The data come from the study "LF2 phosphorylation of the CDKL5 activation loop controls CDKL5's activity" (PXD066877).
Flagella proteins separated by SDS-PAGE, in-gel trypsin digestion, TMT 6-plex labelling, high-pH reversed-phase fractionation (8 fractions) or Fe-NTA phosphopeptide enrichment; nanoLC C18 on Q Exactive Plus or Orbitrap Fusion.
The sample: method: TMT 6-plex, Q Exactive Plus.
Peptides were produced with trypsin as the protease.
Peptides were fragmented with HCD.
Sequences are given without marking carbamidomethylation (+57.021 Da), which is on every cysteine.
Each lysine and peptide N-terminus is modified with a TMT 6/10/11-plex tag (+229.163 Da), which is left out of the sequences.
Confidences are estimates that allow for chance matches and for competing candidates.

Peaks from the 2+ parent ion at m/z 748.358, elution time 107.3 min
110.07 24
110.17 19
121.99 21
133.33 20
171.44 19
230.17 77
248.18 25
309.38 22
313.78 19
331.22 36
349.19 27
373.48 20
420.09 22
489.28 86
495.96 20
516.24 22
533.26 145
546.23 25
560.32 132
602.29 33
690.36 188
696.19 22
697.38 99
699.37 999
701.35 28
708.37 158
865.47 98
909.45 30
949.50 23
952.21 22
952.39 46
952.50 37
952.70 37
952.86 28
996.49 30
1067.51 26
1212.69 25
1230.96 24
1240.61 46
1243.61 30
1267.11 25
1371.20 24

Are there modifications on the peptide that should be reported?
Modified: yes (phosphorylation on S7).

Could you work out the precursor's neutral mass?
1494.701 Da, found by subtracting 1.00728 from the m/z and multiplying the difference by 2.

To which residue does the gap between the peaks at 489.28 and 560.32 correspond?
The gap comes to 71.04. The residue that fits is alanine (A), residue mass 71.04.

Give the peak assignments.
533.26: y5, 331.22: b1, 489.28: b3, 560.32: b4, 697.38: b5, 516.24: y5-NH3, 602.29: y6-H3PO4, 701.35: y7-H3PO4, 909.45: y9-H3PO4, 996.49: y10-H3PO4, 1067.51: y11-H3PO4, 865.47: b7-H3PO4, 699.37: p-H3PO4++, 110.07: imm H, 230.17: intact tag

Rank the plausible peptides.
#1 TASAHVS[Phospho]PSSSR (very high, 99%)

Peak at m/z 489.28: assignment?
Peak at m/z 489.28, assigned b3: the first 3 residues (TAS), charge 1+.